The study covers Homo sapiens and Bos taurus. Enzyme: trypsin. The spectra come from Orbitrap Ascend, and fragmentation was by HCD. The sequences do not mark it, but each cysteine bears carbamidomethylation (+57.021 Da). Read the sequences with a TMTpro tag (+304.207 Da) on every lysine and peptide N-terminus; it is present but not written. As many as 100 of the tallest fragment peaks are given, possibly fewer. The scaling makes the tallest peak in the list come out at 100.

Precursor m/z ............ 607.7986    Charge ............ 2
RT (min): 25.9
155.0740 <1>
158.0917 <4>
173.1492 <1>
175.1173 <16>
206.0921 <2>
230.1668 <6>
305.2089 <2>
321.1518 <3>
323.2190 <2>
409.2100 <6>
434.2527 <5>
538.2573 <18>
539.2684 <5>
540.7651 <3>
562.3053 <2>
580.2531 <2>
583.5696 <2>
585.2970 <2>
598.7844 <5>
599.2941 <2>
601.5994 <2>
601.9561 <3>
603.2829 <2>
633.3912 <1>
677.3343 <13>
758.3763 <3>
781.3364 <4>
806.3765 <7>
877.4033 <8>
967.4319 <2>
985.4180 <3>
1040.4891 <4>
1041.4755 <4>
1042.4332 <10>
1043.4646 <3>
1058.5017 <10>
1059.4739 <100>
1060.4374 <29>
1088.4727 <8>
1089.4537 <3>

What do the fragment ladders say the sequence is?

The precursor has m/z 607.7986 and charge 2+, which gives a neutral mass of 1213.583 Da.

y ions read from the C-terminal end; the starting point is water plus a proton (19.018):
y1 175.1173: +156.0995 = R
y3 409.2100: +234.0927 = a gap that could be A + Y, or F + S, or H + P
y4 538.2573: +129.0473 = E
y6 781.3364: +243.0791 = a gap that could be D + Q, or E + N
Between the last y ion and the whole peptide (MH+): 433.25 = E with the terminal +304.21

b ladder, read from the N-terminal end, beginning with a proton (1.007):
b1 434.2527: +433.2454 = E with the terminal +304.21
b2 562.3053: +128.0526 = Q
b3 677.3343: +115.0290 = D
b4 806.3765: +129.0422 = E
b5 877.4033: +71.0268 = A
(MH+ - H2O) less the final b ion: 319.18 = a gap that could be R + Y

Across the two ladders, b 877.4033 to the complement of y 175.1173: 163.08 = Y

The matching sequence is EQDEAYR, which has a calculated mass of 1213.590 Da.

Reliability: 0.99
What each peak is:
175.1173: y1
409.2100: y3
538.2573: y4
781.3364: y6
434.2527: b1
562.3053: b2
677.3343: b3
806.3765: b4
877.4033: b5
158.0917: y1-NH3
321.1518: y2-NH3
598.7844: prec-H2O 2+
305.2089: intact tag